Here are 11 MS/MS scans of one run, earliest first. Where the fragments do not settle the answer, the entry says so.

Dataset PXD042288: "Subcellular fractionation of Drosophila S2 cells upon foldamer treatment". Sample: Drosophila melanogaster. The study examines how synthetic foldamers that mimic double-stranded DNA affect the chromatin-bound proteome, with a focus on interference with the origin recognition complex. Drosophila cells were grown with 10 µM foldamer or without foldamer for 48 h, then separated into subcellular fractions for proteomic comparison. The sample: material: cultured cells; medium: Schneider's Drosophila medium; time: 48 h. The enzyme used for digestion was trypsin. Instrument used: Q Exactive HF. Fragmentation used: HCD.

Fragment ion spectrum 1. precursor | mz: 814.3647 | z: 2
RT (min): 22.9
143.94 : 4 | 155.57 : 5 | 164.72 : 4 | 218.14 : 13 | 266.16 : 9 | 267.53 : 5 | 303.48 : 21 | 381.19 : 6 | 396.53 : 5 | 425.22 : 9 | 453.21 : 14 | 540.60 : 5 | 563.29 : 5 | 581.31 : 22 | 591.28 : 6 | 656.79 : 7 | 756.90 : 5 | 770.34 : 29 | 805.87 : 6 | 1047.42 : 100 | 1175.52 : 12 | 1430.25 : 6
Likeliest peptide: SIDHKPEDDEEASR (90%)
Chemical formula: C65H102N20O29; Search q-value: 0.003; Taxon: Drosophila melanogaster; Observed mass: 1626.715 Da
Explained peaks:
- 591.28: y5
- 1047.42: y9
- 1175.52: y10 +K
- 656.79: y11²⁺ +H
- 453.21: b4
- 581.31: b5 +K
- 563.29: b5-H2O
- 425.22: a4
- 266.16: int. HK
- 381.19: int. DHK

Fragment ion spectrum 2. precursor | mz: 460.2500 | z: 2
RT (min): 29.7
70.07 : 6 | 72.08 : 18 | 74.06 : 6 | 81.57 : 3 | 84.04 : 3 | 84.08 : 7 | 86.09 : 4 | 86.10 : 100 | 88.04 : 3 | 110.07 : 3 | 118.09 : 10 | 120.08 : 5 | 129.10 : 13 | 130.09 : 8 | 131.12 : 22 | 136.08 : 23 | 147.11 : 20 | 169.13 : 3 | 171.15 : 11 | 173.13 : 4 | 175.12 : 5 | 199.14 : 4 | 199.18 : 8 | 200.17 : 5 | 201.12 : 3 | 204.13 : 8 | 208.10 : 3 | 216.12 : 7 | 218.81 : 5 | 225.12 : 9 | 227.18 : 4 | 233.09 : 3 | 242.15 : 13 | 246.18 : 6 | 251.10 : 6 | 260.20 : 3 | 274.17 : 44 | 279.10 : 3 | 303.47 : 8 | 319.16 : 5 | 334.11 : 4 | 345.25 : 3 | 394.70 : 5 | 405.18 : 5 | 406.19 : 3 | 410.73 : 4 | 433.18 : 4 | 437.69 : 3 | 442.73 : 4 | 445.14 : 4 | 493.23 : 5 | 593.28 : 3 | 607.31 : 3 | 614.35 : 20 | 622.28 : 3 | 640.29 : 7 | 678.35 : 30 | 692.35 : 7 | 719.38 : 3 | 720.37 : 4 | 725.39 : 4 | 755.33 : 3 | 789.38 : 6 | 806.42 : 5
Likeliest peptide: LQAM[Oxidation]DVVK (99%)
Chemical formula: C39H70N10O13S; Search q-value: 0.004; Taxon: Drosophila melanogaster; Observed mass: 918.485 Da
Explained peaks:
- 147.11: y1 +K
- 246.18: y2 +V
- 345.25: y3 +V
- 607.31: y5 +M[Oxidation]D
- 678.35: y6 +A
- 806.42: y7 +Q
- 242.15: b2 +LQ
- 129.10: y1-H2O
- 130.09: y1-NH3
- 614.35: y6-CH4SO
- 789.38: y7-NH3
- 394.70: y7-H2O²⁺
- 225.12: b2-NH3
- 334.11: int. AM[Oxidation]D
- 433.18: int. AM[Oxidation]DV
- 72.08: imm(V)
- 84.04: imm(Q-NH3)
- 84.08: imm(K-NH3)
- 86.10: imm(L/I)
- 88.04: imm(D)

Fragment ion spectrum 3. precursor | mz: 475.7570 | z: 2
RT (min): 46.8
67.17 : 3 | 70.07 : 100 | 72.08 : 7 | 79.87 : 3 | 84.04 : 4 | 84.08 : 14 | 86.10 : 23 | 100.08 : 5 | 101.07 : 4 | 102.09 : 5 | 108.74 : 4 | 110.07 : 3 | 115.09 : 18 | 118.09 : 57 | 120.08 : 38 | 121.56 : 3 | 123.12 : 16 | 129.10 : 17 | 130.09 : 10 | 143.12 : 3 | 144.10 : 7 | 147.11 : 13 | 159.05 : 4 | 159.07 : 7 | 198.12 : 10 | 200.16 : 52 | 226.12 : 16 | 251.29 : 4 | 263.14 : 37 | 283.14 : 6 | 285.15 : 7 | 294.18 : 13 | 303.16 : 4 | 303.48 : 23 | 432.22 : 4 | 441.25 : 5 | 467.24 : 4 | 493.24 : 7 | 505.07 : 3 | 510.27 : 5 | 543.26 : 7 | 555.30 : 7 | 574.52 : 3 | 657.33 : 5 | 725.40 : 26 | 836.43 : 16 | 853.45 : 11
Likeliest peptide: PQGLNFFK (99%)
Chemical formula: C46H67N11O11; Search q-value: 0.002; Taxon: Drosophila melanogaster; Observed mass: 949.499 Da
Explained peaks:
- 147.11: y1 +K
- 294.18: y2 +F
- 441.25: y3 +F
- 555.30: y4 +N
- 725.40: y6 +GL
- 853.45: y7 +Q
- 226.12: b2 +PQ
- 283.14: b3 +G
- 510.27: b5 +LN
- 657.33: b6 +F
- 129.10: y1-H2O
- 130.09: y1-NH3
- 836.43: y7-NH3
- 493.24: b5-NH3
- 198.12: a2
- 467.24: precursor-NH3²⁺
- 285.15: int. GLN
- 432.22: int. GLNF
- 70.07: imm(P)
- 84.04: imm(Q-NH3)
- 84.08: imm(K-NH3)
- 86.10: imm(L/I)
- 101.07: imm(Q)
- 120.08: imm(F)

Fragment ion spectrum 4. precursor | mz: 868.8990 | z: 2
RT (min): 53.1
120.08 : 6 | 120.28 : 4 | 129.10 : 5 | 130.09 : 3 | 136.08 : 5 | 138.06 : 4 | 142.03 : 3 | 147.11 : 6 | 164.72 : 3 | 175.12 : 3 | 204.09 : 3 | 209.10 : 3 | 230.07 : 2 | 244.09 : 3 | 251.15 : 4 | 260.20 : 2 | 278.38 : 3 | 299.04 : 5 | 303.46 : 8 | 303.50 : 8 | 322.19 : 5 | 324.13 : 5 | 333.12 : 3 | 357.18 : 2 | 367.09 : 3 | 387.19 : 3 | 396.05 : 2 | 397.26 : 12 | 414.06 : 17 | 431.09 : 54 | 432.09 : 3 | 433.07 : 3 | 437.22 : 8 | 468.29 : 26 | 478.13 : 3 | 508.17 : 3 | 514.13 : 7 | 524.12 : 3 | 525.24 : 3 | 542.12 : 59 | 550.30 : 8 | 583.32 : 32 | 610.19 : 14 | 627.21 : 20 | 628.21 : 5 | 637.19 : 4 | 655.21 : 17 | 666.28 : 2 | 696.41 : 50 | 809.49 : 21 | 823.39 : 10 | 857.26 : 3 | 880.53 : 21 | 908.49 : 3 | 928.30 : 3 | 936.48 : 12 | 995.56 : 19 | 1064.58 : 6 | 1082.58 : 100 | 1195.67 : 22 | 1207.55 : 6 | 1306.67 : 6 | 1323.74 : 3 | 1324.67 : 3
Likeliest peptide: M[+15.9949]C[+47.9847]DQISDAILDAHLK (40%)
Observed mass: 1735.783 Da
Explained peaks:
- 147.11: y1 +K
- 260.20: y2 +L
- 397.26: y3 +H
- 468.29: y4 +A
- 583.32: y5 +D
- 696.41: y6 +L
- 809.49: y7 +I
- 880.53: y8 +A
- 995.56: y9 +D
- 1082.58: y10 +S
- 1195.67: y11 +I
- 1323.74: y12 +Q
- 299.04: b2 +M[+15.9949]C[+47.9847]
- 414.06: b3 +D
- 542.12: b4 +Q
- 655.21: b5 +I
- 857.26: b7 +SD
- 928.30: b8 +A
- 129.10: y1-H2O
- 130.09: y1-NH3
- 1064.58: y10-H2O
- 396.05: b3-H2O
- 524.12: b4-H2O
- 637.19: b5-H2O
- 514.13: a4
- 627.21: a5
- 209.10: int. AH
- 244.09: int. DQ
- 251.15: int. HL
- 322.19: int. AHL
- 324.13: int. DAH
- 357.18: int. DQI
- 387.19: int. ISDA
- 437.22: int. LDAH
- 508.17: int. C[+47.9847]DQI

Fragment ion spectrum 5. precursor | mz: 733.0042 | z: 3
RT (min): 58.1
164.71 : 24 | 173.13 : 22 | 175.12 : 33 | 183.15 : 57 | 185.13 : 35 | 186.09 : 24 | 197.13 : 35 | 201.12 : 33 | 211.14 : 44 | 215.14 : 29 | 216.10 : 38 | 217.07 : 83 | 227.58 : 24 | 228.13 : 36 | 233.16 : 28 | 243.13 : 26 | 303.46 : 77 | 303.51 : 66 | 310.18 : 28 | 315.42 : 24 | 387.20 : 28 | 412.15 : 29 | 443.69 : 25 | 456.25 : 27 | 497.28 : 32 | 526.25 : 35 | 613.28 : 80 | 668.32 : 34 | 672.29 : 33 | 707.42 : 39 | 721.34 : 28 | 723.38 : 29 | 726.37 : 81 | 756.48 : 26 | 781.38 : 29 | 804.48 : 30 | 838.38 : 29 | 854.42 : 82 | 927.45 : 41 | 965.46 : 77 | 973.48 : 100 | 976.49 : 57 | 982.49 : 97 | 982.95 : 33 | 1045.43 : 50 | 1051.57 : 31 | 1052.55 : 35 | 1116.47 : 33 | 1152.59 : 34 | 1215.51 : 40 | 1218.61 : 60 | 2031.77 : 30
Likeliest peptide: SGANNYSLTDAVQQISESYK, carrying a sodium ion in place of a proton (+21.982 Da) at an undetermined site (40%)
Observed mass: 2195.991 Da
Explained peaks:
- 310.18: y2 +YK
- 526.25: y4 +ES
- 613.28: y5 +S
- 726.37: y6 +I
- 854.42: y7 +Q
- 982.49: y8 +Q
- 1152.59: y10 +AV
- 216.10: b3 +SGA
- 1045.43: b10
- 1116.47: b11 +A
- 1215.51: b12 +V
- 965.46: y8-NH3
- 982.95: y17-NH3²⁺

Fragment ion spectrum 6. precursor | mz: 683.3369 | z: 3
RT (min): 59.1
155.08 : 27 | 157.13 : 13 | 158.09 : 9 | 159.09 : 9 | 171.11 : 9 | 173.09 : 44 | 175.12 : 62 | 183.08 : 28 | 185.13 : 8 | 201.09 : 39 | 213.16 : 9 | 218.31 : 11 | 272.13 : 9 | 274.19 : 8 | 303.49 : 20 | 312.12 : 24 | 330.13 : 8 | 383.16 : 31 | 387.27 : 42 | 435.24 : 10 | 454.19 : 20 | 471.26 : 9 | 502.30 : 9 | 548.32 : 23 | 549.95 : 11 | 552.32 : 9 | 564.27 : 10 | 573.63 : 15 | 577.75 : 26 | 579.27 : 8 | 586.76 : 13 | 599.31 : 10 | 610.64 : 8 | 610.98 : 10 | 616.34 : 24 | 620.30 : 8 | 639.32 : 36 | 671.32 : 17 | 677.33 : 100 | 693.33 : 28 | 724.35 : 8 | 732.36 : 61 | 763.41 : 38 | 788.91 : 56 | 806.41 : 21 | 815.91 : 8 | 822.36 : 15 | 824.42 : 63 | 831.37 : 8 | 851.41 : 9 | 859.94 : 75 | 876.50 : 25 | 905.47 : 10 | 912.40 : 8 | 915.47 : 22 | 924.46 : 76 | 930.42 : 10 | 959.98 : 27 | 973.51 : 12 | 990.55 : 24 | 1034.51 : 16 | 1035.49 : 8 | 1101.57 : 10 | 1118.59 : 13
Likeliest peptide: none found
Observed mass: 2046.989 Da

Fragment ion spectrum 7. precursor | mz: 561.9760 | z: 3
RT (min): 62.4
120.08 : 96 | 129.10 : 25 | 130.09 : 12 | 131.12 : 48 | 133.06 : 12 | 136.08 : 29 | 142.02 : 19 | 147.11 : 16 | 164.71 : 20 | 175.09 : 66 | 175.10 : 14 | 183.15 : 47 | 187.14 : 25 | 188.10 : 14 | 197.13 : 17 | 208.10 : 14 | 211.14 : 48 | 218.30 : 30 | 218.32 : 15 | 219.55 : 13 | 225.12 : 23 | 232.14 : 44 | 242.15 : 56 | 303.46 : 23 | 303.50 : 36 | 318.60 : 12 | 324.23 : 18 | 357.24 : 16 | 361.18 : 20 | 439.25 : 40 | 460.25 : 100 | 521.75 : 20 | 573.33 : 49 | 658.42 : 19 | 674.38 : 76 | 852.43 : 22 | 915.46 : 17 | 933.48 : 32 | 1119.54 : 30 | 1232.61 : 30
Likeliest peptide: LQPLLDAGW[Oxidation]TLVEGR (75%)
Observed mass: 1682.906 Da
Explained peaks:
- 232.14: y2 +GR
- 361.18: y3 +E
- 460.25: y4 +V
- 573.33: y5 +L
- 674.38: y6 +T
- 933.48: y8 +GW[Oxidation]
- 1119.54: y10 +DA
- 242.15: b2 +LQ
- 915.46: y8-H2O
- 225.12: b2-NH3
- 324.23: int. PLL
- 439.25: int. PLLD

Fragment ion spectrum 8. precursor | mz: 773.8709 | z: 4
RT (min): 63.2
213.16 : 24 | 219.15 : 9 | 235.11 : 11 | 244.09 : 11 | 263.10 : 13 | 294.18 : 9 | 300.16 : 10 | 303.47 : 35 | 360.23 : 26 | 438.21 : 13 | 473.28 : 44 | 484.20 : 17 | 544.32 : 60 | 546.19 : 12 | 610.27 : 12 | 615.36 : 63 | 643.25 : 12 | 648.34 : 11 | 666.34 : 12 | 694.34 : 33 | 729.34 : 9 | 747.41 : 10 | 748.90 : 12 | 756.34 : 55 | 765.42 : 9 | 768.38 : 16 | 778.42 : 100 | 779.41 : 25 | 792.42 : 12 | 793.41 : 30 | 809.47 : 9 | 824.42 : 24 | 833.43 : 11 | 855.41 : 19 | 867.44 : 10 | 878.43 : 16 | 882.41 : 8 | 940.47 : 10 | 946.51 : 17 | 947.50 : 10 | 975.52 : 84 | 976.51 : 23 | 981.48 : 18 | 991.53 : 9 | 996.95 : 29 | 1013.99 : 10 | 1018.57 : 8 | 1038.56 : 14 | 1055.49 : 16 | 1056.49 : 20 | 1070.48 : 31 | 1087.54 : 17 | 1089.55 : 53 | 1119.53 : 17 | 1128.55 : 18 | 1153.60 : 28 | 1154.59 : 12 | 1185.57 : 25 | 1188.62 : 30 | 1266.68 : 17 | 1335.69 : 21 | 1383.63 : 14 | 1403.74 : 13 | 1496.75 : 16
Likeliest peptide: RC[+58.0055]P[+15.9949]DPLVFDVNDPM[+15.9949]HLDFIYAAANLR (35%)
Observed mass: 3091.454 Da
Explained peaks:
- 473.28: y4
- 544.32: y5 +A
- 615.36: y6 +A
- 778.42: y7 +Y
- 1038.56: y9 +FI
- 1153.60: y10 +D
- 1266.68: y11 +L
- 1403.74: y12 +H
- 824.42: y14²⁺ +PM[+15.9949]
- 1119.53: y19²⁺
- 546.19: b4
- 643.25: b5 +P
- 756.34: b6 +L
- 855.41: b7 +V
- 792.42: y14-CH4SO²⁺
- 1087.54: y19-CH4SO²⁺
- 360.23: int. LVF
- 610.27: int. PM[+15.9949]HLD

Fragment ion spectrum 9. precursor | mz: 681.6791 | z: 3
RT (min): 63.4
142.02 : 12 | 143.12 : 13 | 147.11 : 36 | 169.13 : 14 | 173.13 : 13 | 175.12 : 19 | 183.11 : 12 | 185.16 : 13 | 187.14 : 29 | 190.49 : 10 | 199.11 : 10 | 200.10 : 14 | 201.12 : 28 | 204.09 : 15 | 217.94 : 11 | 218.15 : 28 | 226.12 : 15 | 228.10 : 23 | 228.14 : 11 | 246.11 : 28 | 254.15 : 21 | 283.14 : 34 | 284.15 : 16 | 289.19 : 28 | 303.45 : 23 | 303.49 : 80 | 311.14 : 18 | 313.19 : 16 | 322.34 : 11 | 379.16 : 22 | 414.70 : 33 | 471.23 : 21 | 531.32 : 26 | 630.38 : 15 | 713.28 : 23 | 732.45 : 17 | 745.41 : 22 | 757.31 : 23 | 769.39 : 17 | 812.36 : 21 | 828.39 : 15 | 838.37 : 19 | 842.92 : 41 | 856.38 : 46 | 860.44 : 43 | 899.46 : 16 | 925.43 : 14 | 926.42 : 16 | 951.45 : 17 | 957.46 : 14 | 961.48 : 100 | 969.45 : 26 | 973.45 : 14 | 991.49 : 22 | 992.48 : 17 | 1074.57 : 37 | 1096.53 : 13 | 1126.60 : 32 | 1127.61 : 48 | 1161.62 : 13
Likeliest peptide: SGTIFDNVLITDDVELAAK plus a sodium ion in place of a proton (+21.982 Da), site not determined (90%)
Taxon: Drosophila melanogaster; Observed mass: 2042.015 Da
Explained peaks:
- 147.11: y1 +K
- 218.15: y2 +A
- 289.19: y3 +A
- 531.32: y5 +EL
- 630.38: y6 +V
- 745.41: y7 +D
- 860.44: y8 +D
- 961.48: y9 +T
- 1074.57: y10 +I
- 769.39: y14²⁺
- 842.92: y15²⁺ +F
- 899.46: y16²⁺ +I
- 246.11: b3 +SGT
- 757.31: b7
- 856.38: b8 +V
- 969.45: b9 +L
- 201.12: y2-NH3
- 228.10: b3-H2O
- 838.37: b8-H2O
- 951.45: b9-H2O

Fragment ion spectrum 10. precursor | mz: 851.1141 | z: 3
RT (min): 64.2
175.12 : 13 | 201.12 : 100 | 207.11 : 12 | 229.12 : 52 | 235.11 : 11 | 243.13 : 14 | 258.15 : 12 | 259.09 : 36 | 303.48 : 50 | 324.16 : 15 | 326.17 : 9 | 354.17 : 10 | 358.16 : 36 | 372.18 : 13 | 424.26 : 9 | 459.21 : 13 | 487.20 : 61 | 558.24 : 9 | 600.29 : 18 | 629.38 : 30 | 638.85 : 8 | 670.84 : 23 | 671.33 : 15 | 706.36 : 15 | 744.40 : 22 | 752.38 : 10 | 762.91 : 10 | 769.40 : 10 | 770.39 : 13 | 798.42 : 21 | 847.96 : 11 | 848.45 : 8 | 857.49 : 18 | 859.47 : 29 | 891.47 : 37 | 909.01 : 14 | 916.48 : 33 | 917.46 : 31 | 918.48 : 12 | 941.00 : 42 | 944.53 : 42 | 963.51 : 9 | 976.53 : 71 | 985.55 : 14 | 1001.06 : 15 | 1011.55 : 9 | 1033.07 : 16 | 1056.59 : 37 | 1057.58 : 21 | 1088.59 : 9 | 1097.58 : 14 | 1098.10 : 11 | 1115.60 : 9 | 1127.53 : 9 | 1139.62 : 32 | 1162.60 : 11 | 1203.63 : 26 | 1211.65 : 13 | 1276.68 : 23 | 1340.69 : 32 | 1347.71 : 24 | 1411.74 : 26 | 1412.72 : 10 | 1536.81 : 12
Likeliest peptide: ALHFVSNFPPEVAQTFQFVLEK isolated at M+3 (45%); alternatively EIEKAVDNLKNGKPTFFNTETR (5%); alternatively ALHFVSN[Deamidated]FPPEVAQTFQFVLEK isolated at M+2 (5%)
Observed mass: 2550.320 Da (M+3 peak)
Explained peaks (best match):
- 1011.55: y8
- 1139.62: y9 +Q
- 769.40: b7
- 916.48: b8 +F
- 258.15: y2-H2O
- 752.38: b7-NH3
- 770.39: b7 M+1

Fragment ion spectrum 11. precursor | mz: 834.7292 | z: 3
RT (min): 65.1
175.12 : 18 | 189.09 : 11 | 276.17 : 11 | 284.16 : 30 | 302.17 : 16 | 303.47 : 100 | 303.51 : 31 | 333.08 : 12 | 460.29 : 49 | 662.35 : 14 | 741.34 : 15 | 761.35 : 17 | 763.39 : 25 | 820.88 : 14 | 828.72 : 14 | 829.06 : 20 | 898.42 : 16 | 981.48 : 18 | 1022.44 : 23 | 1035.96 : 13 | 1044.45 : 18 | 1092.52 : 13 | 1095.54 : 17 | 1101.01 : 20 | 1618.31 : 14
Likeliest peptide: STIIEYLSDSFLNFATSDITAR + a calcium ion in place of two protons (+37.947 Da) (site open) (40%)
Observed mass: 2501.166 Da
Explained peaks:
- 175.12: y1 +R
- 460.29: y4 +ITA
- 662.35: y6 +SD
- 763.39: y7 +T
- 1095.54: y10 +NFA
- 898.42: y16²⁺
- 1044.45: y18²⁺ +EY
- 1101.01: y19²⁺ +I
- 189.09: b2 +ST
- 302.17: b3 +I
- 1035.96: y18-NH3²⁺
- 284.16: b3-H2O
- 828.72: precursor-H2O³⁺
- 829.06: precursor-NH3³⁺